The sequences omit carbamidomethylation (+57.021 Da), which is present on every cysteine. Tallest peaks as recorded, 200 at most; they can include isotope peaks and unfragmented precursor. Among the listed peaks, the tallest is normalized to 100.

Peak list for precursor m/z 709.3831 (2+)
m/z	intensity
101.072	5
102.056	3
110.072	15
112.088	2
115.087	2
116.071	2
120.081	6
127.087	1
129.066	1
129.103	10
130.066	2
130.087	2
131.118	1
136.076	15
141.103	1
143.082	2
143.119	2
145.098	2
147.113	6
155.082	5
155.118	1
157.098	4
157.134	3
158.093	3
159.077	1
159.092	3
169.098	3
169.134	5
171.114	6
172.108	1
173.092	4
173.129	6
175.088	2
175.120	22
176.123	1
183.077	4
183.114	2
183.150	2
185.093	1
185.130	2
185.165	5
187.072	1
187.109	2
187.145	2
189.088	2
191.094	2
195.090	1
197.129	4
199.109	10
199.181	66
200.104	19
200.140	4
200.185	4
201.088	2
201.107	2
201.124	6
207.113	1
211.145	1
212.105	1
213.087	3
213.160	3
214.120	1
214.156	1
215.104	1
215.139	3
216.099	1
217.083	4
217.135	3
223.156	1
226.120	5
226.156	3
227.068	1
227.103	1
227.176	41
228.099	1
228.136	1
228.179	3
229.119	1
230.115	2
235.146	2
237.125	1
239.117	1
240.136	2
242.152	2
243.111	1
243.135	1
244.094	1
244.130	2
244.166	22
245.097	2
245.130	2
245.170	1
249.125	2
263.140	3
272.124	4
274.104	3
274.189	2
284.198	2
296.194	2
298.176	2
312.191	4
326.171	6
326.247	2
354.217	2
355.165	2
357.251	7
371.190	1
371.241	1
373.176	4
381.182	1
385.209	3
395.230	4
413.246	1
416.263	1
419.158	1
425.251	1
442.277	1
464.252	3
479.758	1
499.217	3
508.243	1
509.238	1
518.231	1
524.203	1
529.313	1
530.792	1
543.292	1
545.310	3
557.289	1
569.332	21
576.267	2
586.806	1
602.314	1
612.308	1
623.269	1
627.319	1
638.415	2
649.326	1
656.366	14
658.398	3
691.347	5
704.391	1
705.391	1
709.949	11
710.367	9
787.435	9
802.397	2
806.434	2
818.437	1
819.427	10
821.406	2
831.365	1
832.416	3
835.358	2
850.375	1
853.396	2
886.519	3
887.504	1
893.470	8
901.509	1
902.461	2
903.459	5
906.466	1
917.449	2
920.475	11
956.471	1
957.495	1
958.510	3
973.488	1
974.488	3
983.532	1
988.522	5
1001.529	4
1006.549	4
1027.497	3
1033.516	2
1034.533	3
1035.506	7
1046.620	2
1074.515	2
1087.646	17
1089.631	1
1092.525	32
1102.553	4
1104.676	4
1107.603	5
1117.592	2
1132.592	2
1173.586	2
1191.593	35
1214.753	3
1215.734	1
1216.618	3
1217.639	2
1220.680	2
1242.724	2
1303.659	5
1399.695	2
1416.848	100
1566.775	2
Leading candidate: LIVGDTYSPDLPK (almost certain)
Precursor mass error: +1.1 ppm; Backbone bonds with an ion: 10 of 12; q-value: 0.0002; Protein: META domain protein (SRIMR7_02240, A0ABY3YTG6); Protein positions: 187-199; Organism: Streptomyces rimosus; Neutral mass: 1416.752 Da; Order taken from the database: P9-D10
Interpreted peaks:
m/z 129.103: y1-H2O
m/z 130.087: y1-NH3
m/z 136.076: Imm-Y
m/z 147.113: y1
m/z 199.181: a2
m/z 200.185: a2+i
m/z 226.156: y2-H2O
m/z 227.176: b2
m/z 228.179: b2+i
m/z 244.166: y2
m/z 245.170: y2+i
m/z 272.124: int(VGD)
m/z 274.104: int(GDT)
m/z 326.171: int(PDL)
m/z 326.247: b3
m/z 357.251: y3
m/z 373.176: int(VGDT)
m/z 385.209: int(IVGD)
m/z 569.332: y5
m/z 656.366: y6
m/z 802.397: y7-NH3
m/z 819.427: y7
m/z 902.461: y8-H2O
m/z 920.475: y8
m/z 1035.506: y9
m/z 1074.515: y10-H2O
m/z 1092.525: y10
m/z 1173.586: y11-H2O
m/z 1191.593: y11

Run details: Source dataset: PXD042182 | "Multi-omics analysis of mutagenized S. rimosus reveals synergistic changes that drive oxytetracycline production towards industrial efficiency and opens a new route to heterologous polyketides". The sample is from Streptomyces rimosus subsp. rimosus. The sample: material: cells. Protease for the digest: trypsin. Which instrument? Q Exactive HF. The peak lists were processed by MaxQuant, which moves fragments of known charge to their 1+ m/z.